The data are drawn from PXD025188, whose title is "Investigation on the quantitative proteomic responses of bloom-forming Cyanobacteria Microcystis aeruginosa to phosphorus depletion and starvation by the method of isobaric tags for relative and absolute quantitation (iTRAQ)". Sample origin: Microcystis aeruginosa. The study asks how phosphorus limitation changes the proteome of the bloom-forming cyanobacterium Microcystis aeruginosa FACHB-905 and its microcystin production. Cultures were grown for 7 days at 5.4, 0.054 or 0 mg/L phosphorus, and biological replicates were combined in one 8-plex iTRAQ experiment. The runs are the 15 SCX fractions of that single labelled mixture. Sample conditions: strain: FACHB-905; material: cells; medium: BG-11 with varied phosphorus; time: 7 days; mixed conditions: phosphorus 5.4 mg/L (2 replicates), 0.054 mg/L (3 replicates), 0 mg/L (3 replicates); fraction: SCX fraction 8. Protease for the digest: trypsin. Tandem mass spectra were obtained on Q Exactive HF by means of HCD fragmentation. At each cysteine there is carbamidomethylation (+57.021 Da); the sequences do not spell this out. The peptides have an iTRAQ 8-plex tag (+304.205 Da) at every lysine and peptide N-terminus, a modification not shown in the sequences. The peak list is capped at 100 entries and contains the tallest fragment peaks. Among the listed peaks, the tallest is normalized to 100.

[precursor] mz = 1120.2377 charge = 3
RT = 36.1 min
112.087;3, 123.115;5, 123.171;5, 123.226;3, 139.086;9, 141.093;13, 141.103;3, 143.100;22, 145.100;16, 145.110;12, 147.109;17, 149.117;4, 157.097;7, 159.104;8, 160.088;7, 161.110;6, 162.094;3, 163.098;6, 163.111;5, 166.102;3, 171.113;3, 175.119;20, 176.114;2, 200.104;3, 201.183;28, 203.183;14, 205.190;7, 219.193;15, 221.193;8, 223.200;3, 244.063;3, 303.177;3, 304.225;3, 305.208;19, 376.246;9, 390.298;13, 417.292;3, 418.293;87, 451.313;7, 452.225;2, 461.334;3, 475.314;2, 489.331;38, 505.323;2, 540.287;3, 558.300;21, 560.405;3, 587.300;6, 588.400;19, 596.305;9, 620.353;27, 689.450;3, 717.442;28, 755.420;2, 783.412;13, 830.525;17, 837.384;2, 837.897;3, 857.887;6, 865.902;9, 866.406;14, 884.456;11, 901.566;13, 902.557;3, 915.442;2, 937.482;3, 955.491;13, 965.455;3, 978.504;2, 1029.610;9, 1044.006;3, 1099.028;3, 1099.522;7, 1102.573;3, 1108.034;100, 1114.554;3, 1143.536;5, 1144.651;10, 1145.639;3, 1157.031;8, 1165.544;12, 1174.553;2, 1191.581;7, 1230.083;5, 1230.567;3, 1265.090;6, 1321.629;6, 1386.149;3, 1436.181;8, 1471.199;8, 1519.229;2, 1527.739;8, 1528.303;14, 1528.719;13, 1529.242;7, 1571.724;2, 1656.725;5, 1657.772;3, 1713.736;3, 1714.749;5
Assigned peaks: none
Sequences that fit: no confident match
Precursor neutral mass: 3357.691 Da